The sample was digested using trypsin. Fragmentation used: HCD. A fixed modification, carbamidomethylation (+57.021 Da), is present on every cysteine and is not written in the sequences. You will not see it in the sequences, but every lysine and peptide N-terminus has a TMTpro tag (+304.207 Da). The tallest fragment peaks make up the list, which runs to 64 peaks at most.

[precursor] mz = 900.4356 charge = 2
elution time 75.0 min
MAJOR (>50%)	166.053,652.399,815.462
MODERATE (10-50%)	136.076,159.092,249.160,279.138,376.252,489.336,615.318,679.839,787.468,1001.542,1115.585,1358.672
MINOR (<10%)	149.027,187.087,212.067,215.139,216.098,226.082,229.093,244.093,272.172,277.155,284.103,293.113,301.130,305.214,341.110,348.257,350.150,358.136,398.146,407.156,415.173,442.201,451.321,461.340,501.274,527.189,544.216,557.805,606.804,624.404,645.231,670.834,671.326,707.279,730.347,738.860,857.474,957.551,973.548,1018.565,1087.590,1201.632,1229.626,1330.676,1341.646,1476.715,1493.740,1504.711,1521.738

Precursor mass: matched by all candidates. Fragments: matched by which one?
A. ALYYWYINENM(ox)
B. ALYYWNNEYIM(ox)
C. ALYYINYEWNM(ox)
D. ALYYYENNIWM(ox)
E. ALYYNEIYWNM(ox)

The answer is B.

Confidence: 99%
Peaks accounted for: 166.053 y1, 279.138 y2, 442.201 y3, 376.252 b1, 489.336 b2, 652.399 b3, 815.462 b4, 1001.542 b5, 1115.585 b6, 1229.626 b7, 1358.672 b8, 1521.738 b9, 215.139 y2-64, 1341.646 b8-17, 1504.711 b9-17, 348.257 a1, 461.340 a2, 624.404 a3, 787.468 a4, 973.548 a5, 1087.590 a6, 1201.632 a7, 1330.676 a8, 1493.740 a9, 216.098 NE-28 internal, 226.082 NE-18 internal, 229.093 NN internal, 244.093 NE internal, 249.160 LY-28 internal, 277.155 LY internal, 293.113 EY internal, 301.130 WN internal, 350.150 YW internal, 358.136 NNE internal, 407.156 NEY internal, 415.173 WNN internal, 544.216 WNNE internal, 136.076 imm(Y), 159.092 imm(W), 305.214 tag ion